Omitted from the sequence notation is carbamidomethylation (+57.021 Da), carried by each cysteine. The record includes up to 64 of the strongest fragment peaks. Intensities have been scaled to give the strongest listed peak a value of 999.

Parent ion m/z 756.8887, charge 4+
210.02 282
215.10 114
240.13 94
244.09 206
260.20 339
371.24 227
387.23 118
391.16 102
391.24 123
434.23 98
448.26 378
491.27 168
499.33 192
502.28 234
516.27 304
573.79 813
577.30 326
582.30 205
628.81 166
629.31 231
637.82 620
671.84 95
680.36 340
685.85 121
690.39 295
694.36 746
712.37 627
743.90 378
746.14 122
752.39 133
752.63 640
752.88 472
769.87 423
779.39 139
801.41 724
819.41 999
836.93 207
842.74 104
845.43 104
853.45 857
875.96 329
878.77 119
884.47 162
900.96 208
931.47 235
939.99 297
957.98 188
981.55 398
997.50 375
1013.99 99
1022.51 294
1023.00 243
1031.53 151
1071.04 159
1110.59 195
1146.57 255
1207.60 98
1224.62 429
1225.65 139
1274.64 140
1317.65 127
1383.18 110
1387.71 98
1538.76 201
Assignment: TIRKPCQFDQIVDAQNEKYIEGMLK
Assignment confidence: confident, 99%
Modified residues: only the fixed ones; Formula: C132H214N36O41S2; Monoisotopic mass: 3023.5209 Da; Error: +1.6 ppm; Matched intensity: 87%; Backbone bonds with an ion: 19 of 24; Observed mass: 3023.526 Da
Peak labels:
mz,ion
260.20,y2
391.24,y3
448.26,y4
577.30,y5
690.39,y6
853.45,y7
981.55,y8
491.27,y8^2+
1110.59,y9
1224.62,y10
712.37,y12^2+
1538.76,y13
769.87,y13^2+
819.41,y14^2+
875.96,y15^2+
939.99,y16^2+
997.50,y17^2+
1071.04,y18^2+
842.74,y21^3+
371.24,b3
499.33,b4
884.47,b7
516.27,b8^2+
1146.57,b9
573.79,b9^2+
1274.64,b10
637.82,b10^2+
1387.71,b11
694.36,b11^2+
743.90,b12^2+
801.41,b13^2+
836.93,b14^2+
900.96,b15^2+
957.98,b16^2+
1022.51,b17^2+
1317.65,b22^2+
878.77,b22^3+
1383.18,b23^2+
1207.60,y10-NH3
931.47,y16-NH3^2+
434.23,b7-NH3^2+
628.81,b10-H2O^2+
629.31,b10-NH3^2+
685.85,b11-NH3^2+
1013.99,b17-NH3^2+
752.39,precursor-H2O^4+
752.63,precursor-NH3^4+
215.10,int VD
244.09,int DQ
391.16,int QFD
752.88,precursor-NH3^4+ 13C

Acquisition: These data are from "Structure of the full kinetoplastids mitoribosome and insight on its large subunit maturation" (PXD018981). Organisms in this study: Leishmania tarentolae and Trypanosoma cruzi cruzi. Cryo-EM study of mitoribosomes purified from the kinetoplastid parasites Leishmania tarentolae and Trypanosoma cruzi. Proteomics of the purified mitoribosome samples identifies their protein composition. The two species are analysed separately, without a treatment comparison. Proteolysis: trypsin. Acquisition instrument: Q Exactive.